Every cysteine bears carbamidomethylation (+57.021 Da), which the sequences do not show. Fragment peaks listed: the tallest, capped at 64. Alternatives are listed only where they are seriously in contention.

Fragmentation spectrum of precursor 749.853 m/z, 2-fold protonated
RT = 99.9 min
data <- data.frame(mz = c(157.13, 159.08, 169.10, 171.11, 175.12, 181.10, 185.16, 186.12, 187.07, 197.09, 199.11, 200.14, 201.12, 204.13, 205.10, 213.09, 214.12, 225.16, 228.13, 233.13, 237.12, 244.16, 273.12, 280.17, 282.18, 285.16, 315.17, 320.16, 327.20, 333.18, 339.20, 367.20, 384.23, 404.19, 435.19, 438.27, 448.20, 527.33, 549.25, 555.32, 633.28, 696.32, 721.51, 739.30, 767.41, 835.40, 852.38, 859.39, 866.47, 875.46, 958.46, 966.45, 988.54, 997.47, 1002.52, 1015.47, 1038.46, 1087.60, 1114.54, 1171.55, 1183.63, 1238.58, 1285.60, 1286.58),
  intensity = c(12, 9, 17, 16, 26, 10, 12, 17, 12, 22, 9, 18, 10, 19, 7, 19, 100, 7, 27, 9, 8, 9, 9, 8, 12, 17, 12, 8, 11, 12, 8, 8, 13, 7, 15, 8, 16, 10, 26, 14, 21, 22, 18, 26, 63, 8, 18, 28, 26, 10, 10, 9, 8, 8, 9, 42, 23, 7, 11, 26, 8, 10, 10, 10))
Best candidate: YPSLWIYGDNDR - very likely, 90%
Mods: none | Elemental formula: C69H95N17O21 | Calculated mass: 1497.6888 Da | Backbone bonds with an ion: 6 of 11 | Source protein: Conserved hypothetical signal peptide protein (Rmet_0112, Q1LS78) | Species: Cupriavidus metallidurans | Stretches of unproven order: Y1-P2, S3-L4, Y7-D9, N10-D11
Annotation: y1 at 175.12, y3 at 404.19, y6 at 739.30, y7 at 852.38, y8 at 1038.46, y10 at 1238.58, y2-NH3 at 273.12, a2 at 233.13, a3 at 320.16
Likely also present: VNLGVGVYFTDEGK (2+), giving y2 at 204.13, b2 at 214.12, b3 at 327.20, y3 at 333.18, b4 at 384.23, y4 at 448.20, y5 at 549.25, y6 at 696.32, y7 at 859.39, y9 at 1015.47, y10 at 1114.54, y11 at 1171.55

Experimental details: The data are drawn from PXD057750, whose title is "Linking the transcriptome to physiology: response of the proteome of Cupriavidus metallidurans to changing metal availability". Source organism: Cupriavidus metallidurans CH34. Sample details: medium: Tris-buffered mineral salt medium with sodium gluconate. Protein cleavage by trypsin. Instrument: Orbitrap Exploris 480; fragmentation: HCD.